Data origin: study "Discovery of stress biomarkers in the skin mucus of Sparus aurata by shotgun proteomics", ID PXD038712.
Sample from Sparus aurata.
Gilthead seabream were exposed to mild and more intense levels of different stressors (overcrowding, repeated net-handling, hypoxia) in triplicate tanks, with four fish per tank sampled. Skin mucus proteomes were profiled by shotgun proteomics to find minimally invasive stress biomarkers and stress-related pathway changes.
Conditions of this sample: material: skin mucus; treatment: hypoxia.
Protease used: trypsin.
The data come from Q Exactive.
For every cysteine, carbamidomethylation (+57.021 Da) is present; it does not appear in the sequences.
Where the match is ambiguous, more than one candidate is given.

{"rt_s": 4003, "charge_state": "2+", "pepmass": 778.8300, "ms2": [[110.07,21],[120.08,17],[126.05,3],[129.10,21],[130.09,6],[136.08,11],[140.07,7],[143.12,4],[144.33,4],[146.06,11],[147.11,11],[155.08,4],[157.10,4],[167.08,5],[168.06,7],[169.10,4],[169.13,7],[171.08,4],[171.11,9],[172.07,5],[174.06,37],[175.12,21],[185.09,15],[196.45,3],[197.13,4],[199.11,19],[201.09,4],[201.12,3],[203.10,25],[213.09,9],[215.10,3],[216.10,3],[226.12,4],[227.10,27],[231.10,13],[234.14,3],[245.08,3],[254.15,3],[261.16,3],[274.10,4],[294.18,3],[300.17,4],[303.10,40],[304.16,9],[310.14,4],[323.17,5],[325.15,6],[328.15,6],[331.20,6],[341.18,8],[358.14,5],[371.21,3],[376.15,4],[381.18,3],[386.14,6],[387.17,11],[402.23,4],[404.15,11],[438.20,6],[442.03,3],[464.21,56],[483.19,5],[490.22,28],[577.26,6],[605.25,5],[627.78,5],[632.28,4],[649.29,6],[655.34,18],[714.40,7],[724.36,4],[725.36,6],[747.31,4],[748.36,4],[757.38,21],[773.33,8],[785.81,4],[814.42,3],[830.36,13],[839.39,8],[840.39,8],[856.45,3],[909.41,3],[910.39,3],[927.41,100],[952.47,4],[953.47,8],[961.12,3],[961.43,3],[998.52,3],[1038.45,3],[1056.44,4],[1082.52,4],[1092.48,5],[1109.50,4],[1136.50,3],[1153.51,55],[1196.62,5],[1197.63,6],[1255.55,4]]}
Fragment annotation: y1 +R = 175.12, y2 +E = 304.16, y4 +GE = 490.22, y5 +D = 605.25, y7 +PA = 773.33, y7++ = 387.17, y8 +G = 830.36, y9 +P = 927.41, y9++ = 464.21, y11 +PE = 1153.51, y11++ = 577.26, y12++ +T = 627.78, b1 +[+42.0106]-M = 174.06, b2 +E = 303.10, b3 +T = 404.15, y9-H2O = 909.41, y9-NH3 = 910.39, y10-H2O = 1038.45, b3-H2O = 386.14, b4-H2O = 483.19, a1 = 146.06, a3 = 376.15, PG internal = 155.08, PA internal = 169.10, TP-CO internal = 171.11, TP internal = 199.11, ET-CO internal = 203.10, ET-H2O internal = 213.09, GPA internal = 226.12, PE internal = 227.10, ET internal = 231.10, ETP-H2O internal = 310.14, PGPA internal = 323.17, ETP internal = 328.15, PEPG internal = 381.18, PGPAD internal = 438.20
Best hit: [+42.0106]-METPEPGPADGEER, confident
PTMs: acetylation on the N-terminus
Explained intensity: 60%
Bonds covered: 10 of 13
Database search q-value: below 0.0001
Protein: BRISC and BRCA1-A complex member 1 (BABAM1, A0A671XVE1)
Residues: 1-14
Observed mass: 1555.645 Da
Residues whose order the peaks leave open: P4-E5, P8-A9, G11-E12